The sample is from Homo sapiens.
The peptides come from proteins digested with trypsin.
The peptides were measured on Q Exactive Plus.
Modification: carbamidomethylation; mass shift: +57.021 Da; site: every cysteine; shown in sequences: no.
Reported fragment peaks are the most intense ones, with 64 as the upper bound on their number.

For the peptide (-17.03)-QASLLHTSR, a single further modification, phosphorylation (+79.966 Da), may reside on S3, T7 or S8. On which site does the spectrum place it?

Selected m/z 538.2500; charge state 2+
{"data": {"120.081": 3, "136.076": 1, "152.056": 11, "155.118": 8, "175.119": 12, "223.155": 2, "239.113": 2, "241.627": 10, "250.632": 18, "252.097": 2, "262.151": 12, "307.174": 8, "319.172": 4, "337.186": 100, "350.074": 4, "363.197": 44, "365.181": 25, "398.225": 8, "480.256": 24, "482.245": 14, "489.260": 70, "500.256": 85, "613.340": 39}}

It is on S3, making the peptide (-17.03)-QAS(+79.97)LLHTSR. Compatible with y(3) at 363.197, y(4) at 500.256 and y(5) at 613.340: S3. Not compatible: T7. The ions y(3) at 363.197, y(4) at 500.256 and y(5) at 613.340 fit S3 and not S8.

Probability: 99%
Matched peaks: y(4) at 500.26; precursor-H3PO4++ at 489.26; y(3) at 363.20; y(5) at 613.34; b(4)-H3PO4 at 365.18; y(4)++ at 250.63; y(4)-H2O at 482.25; y(2) at 262.15; y(1) at 175.12; y(4)-H2O++ at 241.63; y(5)++ at 307.17; y(7)-H3PO4++ at 398.23; b(3) at 350.07; b(3)-H3PO4 at 252.10; int. HT at 239.11